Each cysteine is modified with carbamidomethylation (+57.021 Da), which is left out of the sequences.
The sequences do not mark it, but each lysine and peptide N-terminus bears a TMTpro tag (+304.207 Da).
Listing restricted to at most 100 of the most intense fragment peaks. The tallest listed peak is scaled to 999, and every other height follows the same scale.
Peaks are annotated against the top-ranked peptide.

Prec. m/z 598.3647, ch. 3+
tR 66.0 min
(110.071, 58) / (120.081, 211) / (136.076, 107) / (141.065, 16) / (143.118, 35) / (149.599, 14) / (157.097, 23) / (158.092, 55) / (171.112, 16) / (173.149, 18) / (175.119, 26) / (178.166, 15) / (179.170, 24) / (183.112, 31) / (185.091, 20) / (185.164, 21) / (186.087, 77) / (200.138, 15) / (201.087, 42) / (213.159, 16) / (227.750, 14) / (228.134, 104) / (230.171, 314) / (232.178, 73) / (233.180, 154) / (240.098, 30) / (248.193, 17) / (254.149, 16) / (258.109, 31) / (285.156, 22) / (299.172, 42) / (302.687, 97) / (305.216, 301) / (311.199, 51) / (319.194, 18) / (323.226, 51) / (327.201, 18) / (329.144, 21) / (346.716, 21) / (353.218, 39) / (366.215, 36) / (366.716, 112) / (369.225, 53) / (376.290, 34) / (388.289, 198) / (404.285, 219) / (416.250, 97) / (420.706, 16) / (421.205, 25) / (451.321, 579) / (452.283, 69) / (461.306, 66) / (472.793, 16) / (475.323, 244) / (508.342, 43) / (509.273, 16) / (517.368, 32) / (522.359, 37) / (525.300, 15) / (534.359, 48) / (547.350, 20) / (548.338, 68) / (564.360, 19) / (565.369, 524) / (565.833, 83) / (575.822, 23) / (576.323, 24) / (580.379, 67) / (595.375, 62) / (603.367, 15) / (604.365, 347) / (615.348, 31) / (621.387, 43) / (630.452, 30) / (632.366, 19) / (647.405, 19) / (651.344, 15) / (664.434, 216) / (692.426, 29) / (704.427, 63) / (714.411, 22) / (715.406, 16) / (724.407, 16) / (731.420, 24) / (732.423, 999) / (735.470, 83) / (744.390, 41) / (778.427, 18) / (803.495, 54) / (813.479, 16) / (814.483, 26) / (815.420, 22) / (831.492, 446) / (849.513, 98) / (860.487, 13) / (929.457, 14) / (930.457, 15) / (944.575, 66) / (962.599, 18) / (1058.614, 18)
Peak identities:
| m/z | ion |
|---|---|
| 451.321 | y1 |
| 565.369 | y2 |
| 664.434 | y3 |
| 735.470 | y4 |
| 849.513 | y5 |
| 962.599 | y6 |
| 404.285 | b1 |
| 475.323 | b2 |
| 604.365 | b3 |
| 732.423 | b4 |
| 831.492 | b5 |
| 944.575 | b6 |
| 1058.614 | b7 |
| 547.350 | y2-H2O |
| 548.338 | y2-NH3 |
| 647.405 | y3-NH3 |
| 714.411 | b4-H2O |
| 813.479 | b5-H2O |
| 376.290 | a1 |
| 704.427 | a4 |
| 803.495 | a5 |
| 143.118 | internal AV-CO |
| 158.092 | internal NA-CO |
| 171.112 | internal AV |
| 185.164 | internal VL-CO |
| 186.087 | internal NA |
| 200.138 | internal QV-CO |
| 201.087 | internal AE |
| 213.159 | internal VL |
| 228.134 | internal QV |
| 240.098 | internal EQ-H2O |
| 258.109 | internal EQ |
| 285.156 | internal NAV |
| 299.172 | internal LNA |
| 327.201 | internal VLN |
| 329.144 | internal AEQ |
| 305.216 | tag ion |
Peptide call: VAEQVLNAVNK
Match confidence: 99%
Mods: only the fixed ones
Chemical formula: C67[13C]14H139N17[15N]4O23
Monoisotopic mass: 1792.0704 Da
Precursor error: +1.1 ppm
Share of listed intensity explained: 63%
Cleavages seen: 10 of 10
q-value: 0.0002
Residues the ladder does not order: none

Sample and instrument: Sample organism: Homo sapiens. The sample: material: cells. The digesting enzyme was trypsin. Note that fragmentation was by HCD.